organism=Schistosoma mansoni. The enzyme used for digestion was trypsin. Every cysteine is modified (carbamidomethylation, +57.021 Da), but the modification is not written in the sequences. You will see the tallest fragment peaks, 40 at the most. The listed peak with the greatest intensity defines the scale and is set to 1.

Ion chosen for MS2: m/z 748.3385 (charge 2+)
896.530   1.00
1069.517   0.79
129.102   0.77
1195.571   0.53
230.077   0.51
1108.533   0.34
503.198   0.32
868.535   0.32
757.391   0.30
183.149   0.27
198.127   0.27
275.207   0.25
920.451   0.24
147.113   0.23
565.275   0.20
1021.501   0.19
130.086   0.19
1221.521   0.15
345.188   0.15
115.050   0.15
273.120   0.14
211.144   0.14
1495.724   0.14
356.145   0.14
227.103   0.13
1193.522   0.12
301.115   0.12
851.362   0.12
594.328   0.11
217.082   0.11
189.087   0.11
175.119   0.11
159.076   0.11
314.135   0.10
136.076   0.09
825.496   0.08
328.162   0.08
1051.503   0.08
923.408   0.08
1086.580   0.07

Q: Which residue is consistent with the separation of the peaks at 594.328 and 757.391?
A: It works out to 163.063, which fits tyrosine (Y) (residue mass 163.063).

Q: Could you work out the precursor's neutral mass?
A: It comes to 1494.662 Da, via (m/z − 1.00728) × 2.

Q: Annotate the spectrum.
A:
m/z 147.113: y1 +K
m/z 275.207: y2 +K
m/z 594.328: y5 +STM
m/z 757.391: y6 +Y
m/z 920.451: y7 +Y
m/z 1021.501: y8 +T
m/z 1108.533: y9 +S
m/z 1195.571: y10 +S
m/z 115.050: b2 +GG
m/z 230.077: b3 +D
m/z 301.115: b4 +A
m/z 129.102: y1-H2O
m/z 130.086: y1-NH3
m/z 273.120: a4
m/z 136.076: imm Y

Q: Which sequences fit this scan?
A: GGDASSTYYSTMKK
Match confidence: confident

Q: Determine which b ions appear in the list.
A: b2, b3 and b4.

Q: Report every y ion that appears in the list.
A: y1, y2, y5, y6, y7, y8, y9 and y10.

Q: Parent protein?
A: HATPase_c domain-containing protein (A0A5K4FAB9), residues 661 to 674 (other genes whose proteins hold it: 2).

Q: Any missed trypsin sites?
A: The missed-cleavage count is 1, with no cut after K13.